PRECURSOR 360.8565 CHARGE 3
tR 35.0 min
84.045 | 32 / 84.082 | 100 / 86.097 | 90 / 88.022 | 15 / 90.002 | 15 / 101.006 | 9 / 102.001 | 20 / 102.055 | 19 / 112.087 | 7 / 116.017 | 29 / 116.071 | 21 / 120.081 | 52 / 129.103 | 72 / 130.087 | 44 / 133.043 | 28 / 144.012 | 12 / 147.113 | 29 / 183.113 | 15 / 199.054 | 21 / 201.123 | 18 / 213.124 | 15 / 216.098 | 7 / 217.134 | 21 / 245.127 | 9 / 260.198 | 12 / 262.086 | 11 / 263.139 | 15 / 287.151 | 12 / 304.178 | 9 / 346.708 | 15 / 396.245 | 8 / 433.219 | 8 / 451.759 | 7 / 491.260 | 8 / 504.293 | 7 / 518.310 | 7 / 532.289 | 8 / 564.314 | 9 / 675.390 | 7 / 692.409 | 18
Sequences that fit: {"C[Carbamidomethyl]EVFRELK": "99%"}
PTMs: carbamidomethylation on C1
Chemical formula: C47H77N13O14S
Calculated mass: 1079.5434 Da
Share of listed intensity explained: 66%
Peak labels: 84.082 = imm K-NH3; 86.097 = imm L/I; 129.103 = y1-H2O+; 120.081 = imm F; 130.087 = y1-NH3+; 84.045 = imm E-H2O; 147.113 = y1+; 133.043 = a1+; 102.055 = imm E; 692.409 = y5+; 346.708 = y5++; 260.198 = y2+; 262.086 = a2+; 396.245 = y6++; 433.219 = internal FRE; 532.289 = internal EVFR; 112.087 = imm R-NH3; 675.390 = y5-NH3+; 451.759 = y7-H2O++

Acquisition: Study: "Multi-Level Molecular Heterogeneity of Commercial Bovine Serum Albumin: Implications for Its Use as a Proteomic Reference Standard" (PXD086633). Source organism: Bos taurus. The study characterises molecular heterogeneity of commercial bovine serum albumin preparations used as proteomic reference standards, including co-purified plasma and milk proteins, genetic variants, non-enzymatic modifications and non-specific proteolysis. Preparations from several commercial suppliers were digested and analysed by nanoflow LC-MS/MS, one run per supplier. Denatured in 6 M guanidine-HCl with DTT, alkylated with iodoacetamide, desalted, trypsin digested overnight (50:1), C18 desalted; 1 pmol analysed by nanoflow LC-MS/MS on a Q Exactive. Sample conditions: material: commercial serum albumin preparation; commercial source: Amersham/GE Healthcare; extract: reduced, carbamidomethylated, trypsin digest. Peptides were produced with trypsin as the protease. MS instrument: Q Exactive | fragmentation: HCD.